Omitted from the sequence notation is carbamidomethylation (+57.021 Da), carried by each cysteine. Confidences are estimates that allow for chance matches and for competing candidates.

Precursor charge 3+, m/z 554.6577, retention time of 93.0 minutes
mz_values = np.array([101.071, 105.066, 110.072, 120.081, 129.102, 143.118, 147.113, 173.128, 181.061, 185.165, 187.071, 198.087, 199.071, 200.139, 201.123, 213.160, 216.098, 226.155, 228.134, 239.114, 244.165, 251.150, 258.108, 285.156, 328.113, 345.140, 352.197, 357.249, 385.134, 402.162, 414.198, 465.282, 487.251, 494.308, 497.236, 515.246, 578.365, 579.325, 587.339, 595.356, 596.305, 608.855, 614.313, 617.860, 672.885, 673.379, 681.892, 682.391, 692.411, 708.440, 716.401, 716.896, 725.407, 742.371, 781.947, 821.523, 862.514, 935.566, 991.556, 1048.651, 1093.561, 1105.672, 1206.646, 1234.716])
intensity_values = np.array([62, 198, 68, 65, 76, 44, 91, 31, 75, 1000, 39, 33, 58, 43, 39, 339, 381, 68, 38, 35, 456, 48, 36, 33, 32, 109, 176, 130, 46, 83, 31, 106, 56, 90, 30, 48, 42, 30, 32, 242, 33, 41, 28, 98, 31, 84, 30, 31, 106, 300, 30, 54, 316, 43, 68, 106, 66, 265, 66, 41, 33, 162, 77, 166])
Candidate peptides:
* VLSQEGINILTHLPK - 0.99
Chemical formula: C75H128N20O22
Monoisotopic mass: 1660.9512 Da
Mass error: +0.0 ppm
Ion assignments: 101.071 is imm(Q), 110.072 is imm(H), 129.102 is y1-18, 147.113 is y1, 173.128 is internal LS-28, 185.165 is a2, 187.071 is internal EG, 198.087 is internal SQ-18, 200.139 is internal IN-28, 201.123 is internal LS, 213.160 is b2, 216.098 is internal SQ, 226.155 is y2-18, 228.134 is internal IN, 239.114 is internal TH, 244.165 is y2, 251.150 is internal HL, 258.108 is internal QE, 285.156 is internal GIN, 345.140 is internal SQE, 352.197 is internal LTH, 357.249 is y3, 402.162 is internal SQEG, 414.198 is internal EGIN, 465.282 is internal ILTH, 494.308 is y4, 595.356 is y5, 596.305 is b6-18, 608.855 is y11-18^2+, 614.313 is b6, 617.860 is y11^2+, 672.885 is y12-18^2+, 673.379 is y12-17^2+, 681.892 is y12^2+, 682.391 is y12^2+ M+1, 708.440 is y6, 716.401 is y13-18^2+, 716.896 is y13-17^2+, 725.407 is y13^2+, 781.947 is y14^2+, 821.523 is y7, 935.566 is y8, 1048.651 is y9, 1105.672 is y10, 1234.716 is y11

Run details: The sample was sourced from Homo sapiens. Conditions of this sample: extract: depleted plasma, basic reversed-phase peptide fraction; fraction: 7. MS2 fragmentation method: HCD.